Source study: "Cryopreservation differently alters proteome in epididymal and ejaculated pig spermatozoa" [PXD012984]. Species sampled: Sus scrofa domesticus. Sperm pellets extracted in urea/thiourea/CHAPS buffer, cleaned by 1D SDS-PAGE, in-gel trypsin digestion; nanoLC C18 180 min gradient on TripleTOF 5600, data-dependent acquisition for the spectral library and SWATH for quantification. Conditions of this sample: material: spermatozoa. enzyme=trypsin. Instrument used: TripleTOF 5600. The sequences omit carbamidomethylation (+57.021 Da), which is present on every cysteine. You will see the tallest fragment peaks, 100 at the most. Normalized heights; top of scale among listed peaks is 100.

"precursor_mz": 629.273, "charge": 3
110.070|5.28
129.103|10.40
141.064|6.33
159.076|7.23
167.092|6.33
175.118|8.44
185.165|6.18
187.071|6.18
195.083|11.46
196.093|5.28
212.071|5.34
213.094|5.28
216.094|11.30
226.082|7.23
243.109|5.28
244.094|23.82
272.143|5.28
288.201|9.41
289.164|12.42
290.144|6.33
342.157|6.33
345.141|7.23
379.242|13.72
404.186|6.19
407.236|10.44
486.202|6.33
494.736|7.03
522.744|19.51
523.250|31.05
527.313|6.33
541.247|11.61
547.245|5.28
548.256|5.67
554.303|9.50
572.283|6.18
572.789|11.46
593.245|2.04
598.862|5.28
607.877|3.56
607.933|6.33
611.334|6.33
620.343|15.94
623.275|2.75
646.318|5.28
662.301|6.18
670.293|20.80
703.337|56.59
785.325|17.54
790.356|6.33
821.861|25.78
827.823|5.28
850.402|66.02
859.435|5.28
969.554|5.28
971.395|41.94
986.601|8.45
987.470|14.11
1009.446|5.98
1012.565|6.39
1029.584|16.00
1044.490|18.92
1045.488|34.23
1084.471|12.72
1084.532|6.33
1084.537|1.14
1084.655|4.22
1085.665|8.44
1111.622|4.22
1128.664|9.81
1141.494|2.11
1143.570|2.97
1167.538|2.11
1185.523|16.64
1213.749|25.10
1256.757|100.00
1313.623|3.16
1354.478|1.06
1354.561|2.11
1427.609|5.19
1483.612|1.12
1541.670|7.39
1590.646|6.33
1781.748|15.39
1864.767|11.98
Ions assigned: 110.070 immonium H, 175.118 y1, 216.094 a2, 226.082 b2-H2O, 244.094 b2, 289.164 y2, 345.141 b3, 404.186 y3, 486.202 y7++, 541.247 y4, 623.275 precursor-H2O+++, 670.293 y5, 785.325 y6, 821.861 y13++, 971.395 y7, 1084.471 y8, 1167.538 y9-H2O, 1185.523 y9, 1427.609 y11, 1541.670 y12
Call: NETNNQTIWDEHDNR [0.99]
Modified residues: none
Monoisotopic mass: 1884.7987 Da
Intensity explained: 26%